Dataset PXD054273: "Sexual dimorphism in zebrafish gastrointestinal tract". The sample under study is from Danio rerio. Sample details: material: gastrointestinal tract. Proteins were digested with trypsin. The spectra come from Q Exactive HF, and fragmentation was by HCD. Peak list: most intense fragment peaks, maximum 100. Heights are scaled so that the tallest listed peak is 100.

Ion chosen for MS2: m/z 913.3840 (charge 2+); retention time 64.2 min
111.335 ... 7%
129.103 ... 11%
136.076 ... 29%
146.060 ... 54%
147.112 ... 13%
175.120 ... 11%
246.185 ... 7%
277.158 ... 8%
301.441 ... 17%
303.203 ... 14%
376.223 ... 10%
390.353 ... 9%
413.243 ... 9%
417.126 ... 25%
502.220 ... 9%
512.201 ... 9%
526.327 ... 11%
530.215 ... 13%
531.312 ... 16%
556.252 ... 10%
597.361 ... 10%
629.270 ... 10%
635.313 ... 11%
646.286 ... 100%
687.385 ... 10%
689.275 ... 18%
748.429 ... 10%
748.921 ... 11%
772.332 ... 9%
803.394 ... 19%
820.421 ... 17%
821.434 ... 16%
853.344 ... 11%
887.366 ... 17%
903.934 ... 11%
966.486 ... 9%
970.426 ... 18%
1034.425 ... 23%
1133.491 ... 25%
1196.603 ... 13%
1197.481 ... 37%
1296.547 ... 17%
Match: DEGDLVYFN[Deamidated]TDYAM[Oxidation]R, probability 0.99
Modified residues: deamidation on N9 and oxidation on M14
Formula: C79H112N18O30S
Precursor error: +1.2 ppm
Bonds covered: 8 of 14
Protein match: chitinase (chia.2, Q6P006)
Position in protein: 234-248
Taxon: Danio rerio
Precursor neutral mass: 1824.753 Da
Residues the ladder does not order: D1-D4, T10-D11, Y12-M14
Assigned peaks: 136.076 = imm Y | 175.120 = y1+ | 376.223 = internal LVY | 417.126 = b4+ | 512.201 = b5-H2O+ | 530.215 = b5+ | 556.252 = y4+ | 629.270 = b6+ | 772.332 = y6+ | 887.366 = y7+ | 970.426 = y8-CH4SO+ | 1034.425 = y8+ | 1133.491 = y9-CH4SO+ | 1197.481 = y9+ | 1296.547 = y10+